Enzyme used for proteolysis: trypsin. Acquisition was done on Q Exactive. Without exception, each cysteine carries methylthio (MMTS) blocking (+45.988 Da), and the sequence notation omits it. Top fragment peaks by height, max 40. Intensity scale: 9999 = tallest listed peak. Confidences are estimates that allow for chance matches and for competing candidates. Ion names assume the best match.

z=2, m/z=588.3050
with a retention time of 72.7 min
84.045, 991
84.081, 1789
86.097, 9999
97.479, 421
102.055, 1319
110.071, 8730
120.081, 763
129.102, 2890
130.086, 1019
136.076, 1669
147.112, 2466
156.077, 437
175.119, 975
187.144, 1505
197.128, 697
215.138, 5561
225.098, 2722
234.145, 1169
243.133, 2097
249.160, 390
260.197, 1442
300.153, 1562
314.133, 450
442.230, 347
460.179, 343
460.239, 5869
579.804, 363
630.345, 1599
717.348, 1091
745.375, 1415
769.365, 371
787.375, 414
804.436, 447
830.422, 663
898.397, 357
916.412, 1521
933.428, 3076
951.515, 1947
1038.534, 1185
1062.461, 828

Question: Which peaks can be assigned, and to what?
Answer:
| m/z | ion |
|---|---|
| 84.05 | imm E-H2O |
| 84.08 | imm K-NH3 |
| 86.10 | imm L/I |
| 102.06 | imm E |
| 110.07 | imm H |
| 120.08 | imm F |
| 129.10 | y1-H2O |
| 130.09 | y1-NH3 |
| 147.11 | y1 |
| 187.14 | internal TL-CO |
| 197.13 | internal TL-H2O |
| 215.14 | internal TL |
| 225.10 | b2 |
| 243.13 | internal EL |
| 260.20 | y2 |
| 769.37 | b7-H2O |
| 787.38 | b7 |
| 804.44 | y7 |
| 898.40 | b8-H2O |
| 916.41 | b8 |
| 951.52 | y8 |
| 1038.53 | y9 |

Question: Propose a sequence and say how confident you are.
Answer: HSFTLSNELK (99%)

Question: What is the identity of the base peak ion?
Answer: mz=86.097; ion=imm L/I; description=the immonium ion of leucine or isoleucine

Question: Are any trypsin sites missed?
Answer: No, none.

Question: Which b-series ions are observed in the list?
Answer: b2, b7 and b8.

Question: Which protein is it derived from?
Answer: Probable metalloreductase AIM14 (AIM14, P53109), residues 515 to 524.